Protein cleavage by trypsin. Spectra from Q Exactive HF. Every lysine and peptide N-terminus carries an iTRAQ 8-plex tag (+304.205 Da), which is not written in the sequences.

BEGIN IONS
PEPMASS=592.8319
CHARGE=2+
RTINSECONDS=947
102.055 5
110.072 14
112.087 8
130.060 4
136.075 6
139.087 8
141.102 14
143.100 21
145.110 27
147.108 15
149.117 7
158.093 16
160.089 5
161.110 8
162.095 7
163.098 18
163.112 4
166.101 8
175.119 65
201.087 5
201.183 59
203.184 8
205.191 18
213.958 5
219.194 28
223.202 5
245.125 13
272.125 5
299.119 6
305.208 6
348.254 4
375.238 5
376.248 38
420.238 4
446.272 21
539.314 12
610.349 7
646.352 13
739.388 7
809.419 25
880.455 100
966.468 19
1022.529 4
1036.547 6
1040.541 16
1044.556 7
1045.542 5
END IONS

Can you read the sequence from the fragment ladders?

Neutral precursor mass: 1183.649 Da, from m/z 592.8319 at charge 2+.

Series: y; read from: C-terminus; start: water plus a proton (19.018):
y1 175.119: +156.101 = R
y3 375.238: +200.119 = tentatively L/I + S, or T + V, order unknown
y4 446.272: +71.034 = A
y6 646.352: +200.080 = tentatively A + E, or C + P, order unknown
y7 809.419: +163.067 = Y
Final y -> MH+: 375.24 = A with the terminal +304.21

For the b series, read from the N-terminus and start from a proton (1.007):
b1 376.248: +375.241 = A with the terminal +304.21
b2 539.314: +163.066 = Y
b3 610.349: +71.035 = A
b4 739.388: +129.039 = E

Putting the steps together: AYAEA(200.119 Da)R. This is not a full sequence.

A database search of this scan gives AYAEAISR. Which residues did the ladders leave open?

- IS: calculated 200.116, observed 200.119
The whole peptide comes to 1183.650 Da, against 1183.649 measured.

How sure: 0.99
Fragment matches: 175.119 = y1, 376.248 = b1, 809.419 = y7, 446.272 = y4, 158.093 = y1-NH3, 245.125 = y2-NH3, 646.352 = y6, 539.314 = b2, 112.087 = imm R-NH3, 610.349 = b3, 739.388 = b4, 136.075 = imm Y, 102.055 = imm E, 272.125 = internal AEA, 375.238 = y3, 348.254 = a1